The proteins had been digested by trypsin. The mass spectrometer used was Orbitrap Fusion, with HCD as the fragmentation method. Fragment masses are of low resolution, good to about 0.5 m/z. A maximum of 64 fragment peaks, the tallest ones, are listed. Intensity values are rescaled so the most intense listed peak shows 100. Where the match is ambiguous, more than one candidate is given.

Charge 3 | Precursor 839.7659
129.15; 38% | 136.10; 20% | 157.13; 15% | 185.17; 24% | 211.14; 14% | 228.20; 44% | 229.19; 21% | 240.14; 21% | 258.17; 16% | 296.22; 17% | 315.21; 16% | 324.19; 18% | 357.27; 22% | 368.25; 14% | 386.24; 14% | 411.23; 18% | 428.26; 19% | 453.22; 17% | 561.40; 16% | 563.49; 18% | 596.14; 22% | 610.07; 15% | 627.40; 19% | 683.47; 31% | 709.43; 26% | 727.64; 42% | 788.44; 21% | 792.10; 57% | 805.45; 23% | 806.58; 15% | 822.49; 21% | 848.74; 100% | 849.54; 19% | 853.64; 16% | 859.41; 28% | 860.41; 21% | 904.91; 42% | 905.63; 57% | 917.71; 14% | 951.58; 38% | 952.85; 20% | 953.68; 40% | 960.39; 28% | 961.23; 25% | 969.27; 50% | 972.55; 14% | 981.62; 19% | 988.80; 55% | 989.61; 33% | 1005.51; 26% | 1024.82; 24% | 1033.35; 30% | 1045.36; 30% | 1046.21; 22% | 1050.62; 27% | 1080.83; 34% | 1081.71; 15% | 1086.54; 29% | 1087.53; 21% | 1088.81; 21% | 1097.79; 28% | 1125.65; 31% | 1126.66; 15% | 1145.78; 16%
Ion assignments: 561.40 -> y(4), 981.62 -> y(8), 1125.65 -> y(10), 627.40 -> y(11)(2+), 727.64 -> y(13)(2+), 792.10 -> y(14)(2+), 848.74 -> y(15)(2+), 904.91 -> y(16)(2+), 969.27 -> y(17)(2+), 1033.35 -> y(18)(2+), 1097.79 -> y(19)(2+), 324.19 -> b(3), 453.22 -> b(4), 709.43 -> b(6), 822.49 -> b(7), 157.13 -> y(1)-H2O, 1050.62 -> y(9)-H2O, 788.44 -> b(15)-H2O(2+), 296.22 -> a(3), 805.45 -> b(7)-NH3 or y(6)-H2O, 136.10 -> Y immonium, 1126.66 -> y(10)+i
Proposed sequence: [Gln->pyro-Glu]-QLVEQQILESIQGSGTYVKEER, probability 99%
Molecular formula: C109H177N29O39; Explained intensity: 39%; Order not shown by the fragments: Q1-V3, S10-I11, G13-S14, G15-V18, K19-R22